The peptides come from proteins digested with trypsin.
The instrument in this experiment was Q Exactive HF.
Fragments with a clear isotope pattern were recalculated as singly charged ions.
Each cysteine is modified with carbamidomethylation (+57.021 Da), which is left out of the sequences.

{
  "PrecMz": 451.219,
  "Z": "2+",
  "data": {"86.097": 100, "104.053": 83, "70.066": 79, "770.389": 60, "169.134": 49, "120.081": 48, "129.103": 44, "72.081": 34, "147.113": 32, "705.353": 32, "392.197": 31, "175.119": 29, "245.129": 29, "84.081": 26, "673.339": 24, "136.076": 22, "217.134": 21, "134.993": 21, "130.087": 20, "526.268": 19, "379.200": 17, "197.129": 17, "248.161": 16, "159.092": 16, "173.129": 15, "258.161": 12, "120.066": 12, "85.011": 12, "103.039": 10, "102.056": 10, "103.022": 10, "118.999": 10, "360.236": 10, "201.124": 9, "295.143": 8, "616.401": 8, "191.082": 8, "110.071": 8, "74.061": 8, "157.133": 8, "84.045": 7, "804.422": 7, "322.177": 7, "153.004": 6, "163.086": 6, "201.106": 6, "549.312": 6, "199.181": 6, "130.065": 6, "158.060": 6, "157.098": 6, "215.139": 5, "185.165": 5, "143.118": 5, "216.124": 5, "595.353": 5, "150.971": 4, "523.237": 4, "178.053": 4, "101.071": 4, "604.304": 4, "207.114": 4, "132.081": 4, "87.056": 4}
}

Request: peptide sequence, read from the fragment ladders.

Precursor m/z 451.219 at 2+ works out to 900.423 Da neutral mass.

y-ion series, C-terminus onward, starting at 19.018 (water plus a proton):
y1 147.113: +128.095 = K
y2 248.161: +101.048 = T
y3 379.200: +131.039 = M
y4 526.268: +147.068 = F
y5 673.339: +147.071 = F
y6 770.389: +97.050 = P
Spacing between the final y ion and MH+: 131.04 = M

The spectrum is assigned to MPFFMTK, calculated mass 900.424 Da.

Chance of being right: 0.99
Ions assigned:
- y1+, 147.113
- y2+, 248.161
- y3+, 379.200
- y4+, 526.268
- y5+, 673.339
- y6+, 770.389
- b4+, 523.237
- y1-H2O+, 129.103
- y1-NH3+, 130.087
- a2+, 201.106
- int. PFF, 392.197
- imm. P, 70.066
- imm. T, 74.061
- imm. K-NH3, 84.081
- imm. M, 104.053
- imm. F, 120.081